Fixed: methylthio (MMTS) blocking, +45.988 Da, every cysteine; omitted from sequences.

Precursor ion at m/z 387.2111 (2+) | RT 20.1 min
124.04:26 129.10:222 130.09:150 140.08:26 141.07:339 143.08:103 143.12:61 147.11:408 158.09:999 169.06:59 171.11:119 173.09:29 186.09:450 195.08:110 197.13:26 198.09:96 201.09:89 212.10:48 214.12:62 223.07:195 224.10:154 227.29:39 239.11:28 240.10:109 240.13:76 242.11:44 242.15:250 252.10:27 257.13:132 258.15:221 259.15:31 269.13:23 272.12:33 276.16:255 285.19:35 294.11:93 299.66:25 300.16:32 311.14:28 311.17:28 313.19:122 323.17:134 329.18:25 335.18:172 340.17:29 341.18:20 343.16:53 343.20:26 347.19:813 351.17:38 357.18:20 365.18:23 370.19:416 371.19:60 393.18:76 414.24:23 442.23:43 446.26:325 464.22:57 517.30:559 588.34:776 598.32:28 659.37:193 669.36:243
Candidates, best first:
1) NAAAVAEK	0.99
Mods: none; Molecular formula: C32H56N10O12; Calculated mass: 772.4079 Da; Mass error: -0.3 ppm; Order not shown by the fragments: none
Matched peaks: y1-H2O (129.10), y1-NH3 (130.09), int AA (143.08), int AV-CO (143.12), y1 (147.11), a2 (158.09), b2-NH3 (169.06), int AV (171.11), int AE-CO (173.09), b2 (186.09), int AE (201.09), int AAA (214.12), b3-H2O (239.11), b3-NH3 (240.10), int AAV (242.15), b3 (257.13), y2-H2O (258.15), y5++ (259.15), y2 (276.16), int VAE (300.16), b4-NH3 (311.14), int AAAV (313.19), y3-H2O (329.18), y3 (347.19), int AVAE (371.19), y4 (446.26), y5 (517.30), y6 (588.34), y7 (659.37)

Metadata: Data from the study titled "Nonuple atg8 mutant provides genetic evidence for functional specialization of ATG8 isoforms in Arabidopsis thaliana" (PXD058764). The sample derives from Arabidopsis thaliana. Sample details: strain: Col-0; material: seedlings, 7-day-old; extract: streptavidin pull-down of biotinylated proteins, on-bead trypsin digest. For digestion, trypsin was used. Instrument: Orbitrap Exploris 480, HCD.